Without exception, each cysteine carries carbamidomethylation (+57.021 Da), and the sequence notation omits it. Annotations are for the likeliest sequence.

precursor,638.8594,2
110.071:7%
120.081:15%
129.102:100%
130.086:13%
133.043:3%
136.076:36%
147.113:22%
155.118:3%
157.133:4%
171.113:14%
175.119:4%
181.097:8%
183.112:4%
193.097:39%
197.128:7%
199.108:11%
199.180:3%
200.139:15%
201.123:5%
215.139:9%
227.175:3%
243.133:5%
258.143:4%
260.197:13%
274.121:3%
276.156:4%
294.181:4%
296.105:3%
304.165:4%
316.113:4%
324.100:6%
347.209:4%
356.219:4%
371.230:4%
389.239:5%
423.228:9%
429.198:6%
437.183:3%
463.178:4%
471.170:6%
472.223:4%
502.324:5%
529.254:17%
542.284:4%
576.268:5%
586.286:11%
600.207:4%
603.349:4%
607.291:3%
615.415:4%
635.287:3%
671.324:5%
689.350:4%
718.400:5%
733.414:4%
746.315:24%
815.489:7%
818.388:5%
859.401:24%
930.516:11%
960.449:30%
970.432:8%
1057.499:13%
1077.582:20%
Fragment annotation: {"y1": 147.11, "y2": 260.20, "y3": 389.24, "y4": 502.32, "y5": 615.42, "y7": 815.49, "y8": 930.52, "y9": 1077.58, "y10++": 603.35, "b2": 200.14, "b3": 347.21, "y1-H2O": 129.10, "y1-NH3": 130.09, "y3-H2O": 371.23, "b2-NH3": 183.11, "DAE internal": 316.11, "ELL internal": 356.22, "DAEL internal": 429.20, "imm. F": 120.08}
Best match: AKFDAELLEIK
Reliability: confident
Runners-up: none
Mods: none | Theoretical neutral mass: 1275.7075 Da | Bonds covered: 9 of 10 | Source protein: RWD domain-containing protein 1 (Rwdd1, Q9CQK7) | Position in protein: 156-166 | Order taken from the database: A5-E6
Likely interfering peptide: GYPTICYFEK (2+), giving y2 276.16, y4 586.29, y5 746.32, y6 859.40, y7 960.45, y8 1057.50

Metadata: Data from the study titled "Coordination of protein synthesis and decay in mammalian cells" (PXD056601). Taxonomy: Mus musculus. The study asks how changes in global protein synthesis rates alter protein degradation and dilution rates in mammalian cells. It combines live-cell imaging and modelling with label-free proteomics of mouse fibroblasts (NIH/3T3) and mouse embryonic stem cells (CGR8) treated with cycloheximide or DMSO vehicle. The proteins were cleaved with trypsin. Recorded with HCD fragmentation (instrument: Orbitrap Exploris 480).